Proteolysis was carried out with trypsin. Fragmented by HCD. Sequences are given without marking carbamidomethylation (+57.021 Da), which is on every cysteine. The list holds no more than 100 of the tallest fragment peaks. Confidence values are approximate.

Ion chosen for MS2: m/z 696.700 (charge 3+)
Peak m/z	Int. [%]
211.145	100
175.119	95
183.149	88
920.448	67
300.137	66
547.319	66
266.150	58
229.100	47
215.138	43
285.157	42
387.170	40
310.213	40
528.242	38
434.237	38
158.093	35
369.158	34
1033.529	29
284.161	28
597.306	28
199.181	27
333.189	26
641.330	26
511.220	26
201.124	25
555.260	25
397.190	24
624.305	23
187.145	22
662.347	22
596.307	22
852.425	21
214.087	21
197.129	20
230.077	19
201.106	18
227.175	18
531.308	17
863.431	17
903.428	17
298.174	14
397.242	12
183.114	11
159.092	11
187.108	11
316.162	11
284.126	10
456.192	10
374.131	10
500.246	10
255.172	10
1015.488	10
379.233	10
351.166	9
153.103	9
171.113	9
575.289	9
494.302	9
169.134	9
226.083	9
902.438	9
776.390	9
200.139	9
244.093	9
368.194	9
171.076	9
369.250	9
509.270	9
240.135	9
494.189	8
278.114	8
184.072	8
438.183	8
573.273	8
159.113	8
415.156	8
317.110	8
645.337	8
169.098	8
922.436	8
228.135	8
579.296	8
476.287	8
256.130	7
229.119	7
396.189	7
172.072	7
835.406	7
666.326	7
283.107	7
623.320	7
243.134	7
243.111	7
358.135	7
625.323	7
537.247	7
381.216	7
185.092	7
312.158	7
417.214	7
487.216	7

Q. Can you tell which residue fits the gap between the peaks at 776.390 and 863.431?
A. They sit 87.041 apart, and that matches serine (S) (residue mass 87.032).

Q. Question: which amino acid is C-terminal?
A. R, arginine.

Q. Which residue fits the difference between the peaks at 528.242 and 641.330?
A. The residue matching the gap of 113.088 is leucine or isoleucine (L/I), residue mass 113.084.

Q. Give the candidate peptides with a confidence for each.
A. IDQNGIISTLLGSNDLTSAR - 90%

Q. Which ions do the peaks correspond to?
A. y1-NH3 at 158.093, y1 at 175.119, a2 at 201.124, b2 at 229.119, internal NGI at 285.157, y3-NH3 at 316.162, internal SND at 317.110, y3 at 333.189, internal DQN at 358.135, internal GSND at 374.131, internal DQNG at 415.156, y4-NH3 at 417.214, y4 at 434.237, a5 at 500.246, b5-NH3 at 511.220, b5 at 528.242, y5 at 547.319, b6-H2O at 623.320, b6-NH3 at 624.305, b6 at 641.330, y6 at 662.347, y7 at 776.390, y8 at 863.431, y9-H2O at 902.438, y9 at 920.448, y10 at 1033.529

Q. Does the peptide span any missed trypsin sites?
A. No, none.

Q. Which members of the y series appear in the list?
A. y1, y3, y4, y5, y6, y7, y8, y9 and y10.